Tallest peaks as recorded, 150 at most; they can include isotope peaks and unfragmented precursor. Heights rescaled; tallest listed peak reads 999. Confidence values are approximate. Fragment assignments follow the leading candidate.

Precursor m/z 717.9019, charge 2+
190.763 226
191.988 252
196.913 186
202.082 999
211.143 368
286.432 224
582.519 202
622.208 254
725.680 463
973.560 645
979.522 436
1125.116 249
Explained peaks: b2 = 202.082 | y8 = 973.560
Proposed peptide: SNFLPLLNIEFK - possible, 60%
Measured neutral mass: 1433.789 Da

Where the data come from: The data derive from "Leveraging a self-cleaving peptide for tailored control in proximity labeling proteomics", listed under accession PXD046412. Sample from Homo sapiens. Sample details: material: cells; extract: streptavidin pull-down of biotinylated proteins. The protease used was trypsin. Mass spectrometer used: Q Exactive HF. Peaks come from MaxQuant's processed lists, in which most multiply charged fragments are given as 1+.